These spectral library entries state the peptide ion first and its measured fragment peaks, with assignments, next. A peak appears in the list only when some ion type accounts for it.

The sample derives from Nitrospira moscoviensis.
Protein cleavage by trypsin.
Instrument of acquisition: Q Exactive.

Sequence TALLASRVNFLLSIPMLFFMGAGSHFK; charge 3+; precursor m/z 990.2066
229.101 428 internal-PM
285.134 83 internal-HF
286.177 367 b3+
294.182 108 y2+
342.185 304 internal-IPM
431.246 136 y3+
463.776 123 b9++
489.257 84 internal-PMLF
518.277 76 y4+
537.310 312 b10++
575.294 176 y5+
646.339 135 y6+
703.354 455 y7+
812.499 124 b8+
834.392 295 y8+
926.548 195 b9+
981.465 367 y9+
1073.613 507 b10+
1128.532 381 y10+
1186.699 290 b11+
1241.612 185 y11+
1368.804 469 b13-H2O+
1372.663 82 y12+
1386.826 238 b13+
1452.694 88 y13-NH3+
1469.706 999 y13+
1471.906 316 a14+
1499.901 341 b14+
Est. probability: 99%

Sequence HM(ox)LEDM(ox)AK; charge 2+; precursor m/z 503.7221
84.082 161 imm K-NH3
86.097 41 imm L/I
110.072 999 imm H
129.103 250 y1-H2O+
130.087 93 y1-NH3+
147.113 175 y1+
218.151 74 y2+
221.104 176 b2-CH4SO+
285.101 83 b2+
301.187 44 y3-CH4SO+
365.185 39 y3+
398.180 27 b3+
416.212 30 y4-CH4SO+
471.723 70 precursor-CH4SO++
480.209 36 y4+
578.258 41 b5-CH4SO+
609.252 35 y5+
642.254 54 b5+
658.339 90 y6-CH4SO+
722.341 41 y6+
805.375 83 y7-CH4SO+
Est. probability: 99%

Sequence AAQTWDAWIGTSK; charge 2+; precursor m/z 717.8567
101.072 999 imm Q
115.087 359 a2+
129.103 303 y1-H2O+
130.087 105 y1-NH3+
143.082 354 b2+
147.113 173 y1+
159.092 460 imm W
216.134 64 y2-H2O+
234.146 213 y2+
271.140 190 b3+
283.142 70 internal-AQT-H2O
301.152 104 internal-AQT
335.193 129 y3+
354.178 91 b4-H2O+
372.188 68 b4+
373.151 190 internal-WDA
374.204 166 y4-H2O+
392.215 604 y4+
505.299 393 y5+
691.379 182 y6+
762.417 197 y7+
877.442 260 y8+
1063.525 186 y9+
1164.573 122 y10+
Est. probability: 99%

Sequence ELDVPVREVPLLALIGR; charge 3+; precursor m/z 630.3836
143.119 187 internal-IG-CO
157.134 182 internal-LA-CO
158.093 191 y1-NH3+
169.134 212 internal-VP-CO
171.112 152 internal-IG
175.119 620 y1+
183.150 591 internal-PL-CO
185.129 204 internal-LA
197.129 669 internal-VP
211.145 454 internal-PL
215.139 888 a2+
225.123 403 b2-H2O+
227.176 109 internal-LL
232.141 316 y2+
243.133 169 b2+
298.214 140 internal-LLA
324.229 115 internal-PLL
340.151 532 b3-H2O+
345.225 300 y3+
358.161 161 b3+
395.268 106 internal-PLLA
411.227 260 internal-DVPV
439.221 102 b4-H2O+
458.310 484 y4+
482.273 411 internal-PVRE
529.347 983 y5+
581.343 377 internal-PVREV
642.433 778 y6+
716.956 999 y13++
755.515 278 y7+
824.003 446 y15++
852.570 960 y8+
910.497 104 a8+
920.487 293 b8-H2O+
938.499 133 b8+
1009.570 117 a9+
1019.559 284 b9-H2O+
1037.564 164 b9+
1229.684 138 b11-H2O+
Est. probability: 99%

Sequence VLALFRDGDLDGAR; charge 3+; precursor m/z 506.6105
112.088 85 imm R-NH3
120.081 770 imm F
158.093 202 y1-NH3+
175.120 617 y1+
185.165 999 a2+
213.161 336 b2+
284.198 101 b3+
303.178 677 y3+
531.289 255 y5+
617.812 86 y11++
653.334 291 y12++
703.337 80 y7+
709.869 64 y13++
818.356 89 y8+
Est. probability: 99%